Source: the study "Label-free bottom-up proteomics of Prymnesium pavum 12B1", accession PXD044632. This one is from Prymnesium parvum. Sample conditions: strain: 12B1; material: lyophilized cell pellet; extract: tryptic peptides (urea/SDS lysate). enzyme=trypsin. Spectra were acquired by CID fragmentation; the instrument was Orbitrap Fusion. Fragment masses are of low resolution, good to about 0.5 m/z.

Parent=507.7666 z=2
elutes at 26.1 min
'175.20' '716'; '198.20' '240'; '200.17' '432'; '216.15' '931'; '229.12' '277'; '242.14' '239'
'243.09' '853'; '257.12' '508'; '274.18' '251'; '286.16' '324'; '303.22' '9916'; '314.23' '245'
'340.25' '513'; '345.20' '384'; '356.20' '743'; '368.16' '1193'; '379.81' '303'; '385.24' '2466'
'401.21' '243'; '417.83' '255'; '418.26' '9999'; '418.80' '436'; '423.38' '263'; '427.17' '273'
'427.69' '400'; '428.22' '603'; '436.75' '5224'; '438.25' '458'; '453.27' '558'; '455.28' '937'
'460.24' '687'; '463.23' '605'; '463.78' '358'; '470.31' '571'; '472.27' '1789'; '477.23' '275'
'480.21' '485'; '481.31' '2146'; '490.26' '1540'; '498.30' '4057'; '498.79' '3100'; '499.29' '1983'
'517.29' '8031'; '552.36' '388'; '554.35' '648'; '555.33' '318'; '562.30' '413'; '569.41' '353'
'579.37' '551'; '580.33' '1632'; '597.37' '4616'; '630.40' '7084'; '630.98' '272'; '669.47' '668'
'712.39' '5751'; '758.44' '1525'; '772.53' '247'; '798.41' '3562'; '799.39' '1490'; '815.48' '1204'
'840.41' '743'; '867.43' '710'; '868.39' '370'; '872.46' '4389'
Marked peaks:
- y3, 418.26
- y2, 303.22
- y4, 517.29
- y5, 630.40
- b8, 712.39
- y8^2+, 436.75
- b7, 597.37
- y8, 872.46
- b6, 498.30
- y7-NH3, 798.41
- p-H2O^2+, 498.79
- b5, 385.24
- b6-NH3, 481.31
- y9^2+, 472.27
- b7-NH3, 580.33
- y6, 758.44
- y7-NH3 isotope, 799.39
- y7, 815.48
- b5-NH3, 368.16
- b9, 840.41
- y1, 175.20
- a6, 470.31
- b7-H2O, 579.37
- b4, 257.12
- b6-H2O, 480.21
- b3, 200.17
- a7, 569.41
- y2-NH3, 286.16
- a4, 229.12
- y3-NH3, 401.21
Proposed peptides:
1. AAGGQLVDQR, probability 65%
2. AAGGQIVDQR, probability 35%
I/L variants: identical fragment masses.
Measured neutral mass: 1013.519 Da